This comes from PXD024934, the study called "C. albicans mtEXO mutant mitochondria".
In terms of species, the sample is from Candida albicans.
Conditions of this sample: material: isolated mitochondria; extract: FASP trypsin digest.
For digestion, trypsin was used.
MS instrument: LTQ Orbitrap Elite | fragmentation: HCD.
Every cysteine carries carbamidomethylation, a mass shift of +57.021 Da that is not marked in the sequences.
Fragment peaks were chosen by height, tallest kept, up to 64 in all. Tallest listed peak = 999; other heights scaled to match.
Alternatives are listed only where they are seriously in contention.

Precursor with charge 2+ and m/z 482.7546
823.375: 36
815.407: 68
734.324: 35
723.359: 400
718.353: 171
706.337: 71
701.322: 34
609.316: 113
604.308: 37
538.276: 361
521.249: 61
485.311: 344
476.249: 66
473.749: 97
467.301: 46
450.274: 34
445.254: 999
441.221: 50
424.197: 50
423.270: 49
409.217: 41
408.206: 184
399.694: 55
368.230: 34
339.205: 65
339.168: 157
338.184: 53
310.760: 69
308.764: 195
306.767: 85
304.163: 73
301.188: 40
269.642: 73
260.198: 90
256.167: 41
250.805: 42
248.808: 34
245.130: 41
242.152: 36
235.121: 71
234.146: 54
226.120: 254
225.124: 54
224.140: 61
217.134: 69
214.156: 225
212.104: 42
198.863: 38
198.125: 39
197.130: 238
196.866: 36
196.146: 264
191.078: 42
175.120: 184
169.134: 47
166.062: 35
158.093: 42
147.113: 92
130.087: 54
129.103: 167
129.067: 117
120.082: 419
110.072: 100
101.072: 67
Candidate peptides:
#1 QINAPHER - near certain, 99%
Monoisotopic mass: 963.4886 Da | Matched intensity: 32% | Taxon: Candida albicans
Fragment matches: 101.07: a1, 110.07: Imm-H, 158.09: y1-NH3, 175.12: y1, 214.16: a2, 224.14: b2-H2O, 225.12: b2-NH3, 242.15: b2, 269.64: y4++, 304.16: y2, 338.18: b3-H2O, 339.17: b3-NH3, 409.22: b4-H2O, 424.20: y3-NH3, 441.22: y3, 473.75: precursor-H2O++, 521.25: y4-NH3, 538.28: y4, 609.32: y5, 706.34: y6-NH3, 723.36: y6
Probable second peptide in the scan: FPNQNQSK, charge 2, m/z 481.74; its peaks: 147.11: y1, 234.15: y2, 245.13: b2, 476.25: y4, 604.31: y5, 718.35: y6, 815.41: y7